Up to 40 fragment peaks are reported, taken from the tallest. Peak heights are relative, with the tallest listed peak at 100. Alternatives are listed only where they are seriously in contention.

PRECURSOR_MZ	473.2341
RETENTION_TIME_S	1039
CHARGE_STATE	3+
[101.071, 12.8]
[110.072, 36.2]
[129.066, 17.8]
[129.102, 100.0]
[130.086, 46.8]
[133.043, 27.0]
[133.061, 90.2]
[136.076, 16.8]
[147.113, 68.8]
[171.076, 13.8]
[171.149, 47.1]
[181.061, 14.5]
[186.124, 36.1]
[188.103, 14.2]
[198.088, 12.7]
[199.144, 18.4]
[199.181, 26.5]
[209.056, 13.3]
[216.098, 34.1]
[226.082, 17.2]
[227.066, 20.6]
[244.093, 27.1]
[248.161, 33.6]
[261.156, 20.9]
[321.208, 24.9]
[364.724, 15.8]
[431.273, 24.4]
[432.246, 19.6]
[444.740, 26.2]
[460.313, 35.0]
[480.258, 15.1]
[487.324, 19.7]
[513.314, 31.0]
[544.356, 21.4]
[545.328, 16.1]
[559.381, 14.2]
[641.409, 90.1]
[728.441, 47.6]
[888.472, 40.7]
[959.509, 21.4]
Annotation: 147.113 y1 +K, 431.273 y3 +QR, 544.356 y4 +L, 641.409 y5 +P, 321.208 y5^2+, 728.441 y6 +S, 364.724 y6^2+, 888.472 y7 +C(+57.02), 444.740 y7^2+, 959.509 y8 +A, 480.258 y8^2+, 244.093 b2 +DQ, 129.102 y1-H2O, 130.086 y1-NH3, 226.082 b2-H2O, 227.066 b2-NH3, 216.098 a2, 101.071 imm(Q), 133.043 imm(C(cam))
Leading candidate: DQNTAC(+57.02)SPLQRK, firm
Mods: carbamidomethylation on C6
Molecular formula: C56H96N20O21S
Bonds covered: 8 of 11

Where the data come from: The sample comes from Mus musculus. The sample: fraction: SAX fraction pH 11. Digestion enzyme: trypsin. Fragmented by HCD.